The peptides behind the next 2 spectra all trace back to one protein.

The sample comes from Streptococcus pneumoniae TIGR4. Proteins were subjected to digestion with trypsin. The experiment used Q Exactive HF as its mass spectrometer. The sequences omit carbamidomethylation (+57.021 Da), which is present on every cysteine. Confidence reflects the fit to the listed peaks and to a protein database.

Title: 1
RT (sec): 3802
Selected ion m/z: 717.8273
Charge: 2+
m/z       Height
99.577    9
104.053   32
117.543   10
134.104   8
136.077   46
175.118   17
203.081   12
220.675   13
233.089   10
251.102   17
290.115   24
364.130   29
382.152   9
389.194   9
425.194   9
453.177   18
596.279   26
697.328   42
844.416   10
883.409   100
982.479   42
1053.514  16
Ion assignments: 175.118 (y1), 596.279 (y5), 697.328 (y6), 883.409 (y7), 982.479 (y8), 1053.514 (y9), 251.102 (b2), 453.177 (b4), 233.089 (b2-18), 364.130 (b3-18), 290.115 (int(SMA)), 104.053 (imm M), 136.077 (imm Y)
Suggested sequence: YSMAVWTGYSNR (99%)

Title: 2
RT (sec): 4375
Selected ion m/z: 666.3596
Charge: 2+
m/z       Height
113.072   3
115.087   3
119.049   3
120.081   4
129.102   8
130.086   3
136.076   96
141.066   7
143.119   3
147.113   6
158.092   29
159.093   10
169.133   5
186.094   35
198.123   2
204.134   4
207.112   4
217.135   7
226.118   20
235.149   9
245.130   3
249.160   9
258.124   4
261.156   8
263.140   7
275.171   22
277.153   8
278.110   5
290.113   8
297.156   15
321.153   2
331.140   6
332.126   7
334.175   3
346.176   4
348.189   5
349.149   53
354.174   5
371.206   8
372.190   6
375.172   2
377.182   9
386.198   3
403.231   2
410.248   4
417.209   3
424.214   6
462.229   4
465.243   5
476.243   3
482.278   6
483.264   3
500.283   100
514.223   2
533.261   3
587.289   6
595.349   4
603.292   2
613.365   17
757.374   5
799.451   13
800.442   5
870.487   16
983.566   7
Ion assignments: 147.113 (y1), 204.134 (y2), 275.171 (y3), 403.231 (y4), 500.283 (y5), 613.365 (y6), 799.451 (y7), 870.487 (y8), 983.566 (y9), 349.149 (b3), 462.229 (b4), 129.102 (y1-18), 130.086 (y1-17), 386.198 (y4-17), 483.264 (y5-17), 331.140 (b3-18), 332.126 (b3-17), 158.092 (a2), 321.153 (a3), 198.123 (int(PQ-28)), 226.118 (int(PQ)), 249.160 (int(YL-28)), 258.124 (int(AW)), 277.153 (int(YL)), 297.156 (int(PQA)), 348.189 (int(AYL)), 354.174 (int(PQAG)), 371.206 (int(LAW)), 136.076 (imm Y), 159.093 (imm W)
Suggested sequence: NAYLAWLPQAGK (99%)

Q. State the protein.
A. Penicillin-binding protein 1A (ponA, Q04707).

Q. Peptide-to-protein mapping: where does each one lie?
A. NAYLAWLPQAGK (546-557), YSMAVWTGYSNR (591-602).

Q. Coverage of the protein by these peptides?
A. 3% of the sequence (24 out of 719 residues).